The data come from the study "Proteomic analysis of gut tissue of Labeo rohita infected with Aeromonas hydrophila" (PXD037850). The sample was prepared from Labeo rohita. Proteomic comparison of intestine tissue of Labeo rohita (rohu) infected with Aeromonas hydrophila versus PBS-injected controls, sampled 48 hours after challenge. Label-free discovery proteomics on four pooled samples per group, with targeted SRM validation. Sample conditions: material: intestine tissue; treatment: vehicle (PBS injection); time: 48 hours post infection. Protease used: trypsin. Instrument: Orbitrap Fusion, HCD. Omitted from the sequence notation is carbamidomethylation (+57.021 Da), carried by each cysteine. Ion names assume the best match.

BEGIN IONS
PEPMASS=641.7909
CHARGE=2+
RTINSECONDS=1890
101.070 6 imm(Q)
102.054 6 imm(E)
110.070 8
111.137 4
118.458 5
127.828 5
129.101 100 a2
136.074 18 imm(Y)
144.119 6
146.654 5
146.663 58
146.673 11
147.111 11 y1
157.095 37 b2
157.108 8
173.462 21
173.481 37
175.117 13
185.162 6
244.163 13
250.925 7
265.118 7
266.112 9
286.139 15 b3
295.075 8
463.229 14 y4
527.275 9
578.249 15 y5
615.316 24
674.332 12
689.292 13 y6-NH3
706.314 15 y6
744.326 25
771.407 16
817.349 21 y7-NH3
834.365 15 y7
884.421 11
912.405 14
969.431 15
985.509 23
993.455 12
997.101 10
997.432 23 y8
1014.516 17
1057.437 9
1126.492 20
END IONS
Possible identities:
  GVEYQQDGQMK (high, 99%)
Modifications: none
Formula: C53H83N15O20S
Calculated monoisotopic mass: 1281.5660 Da
Precursor mass error: +1.0 ppm
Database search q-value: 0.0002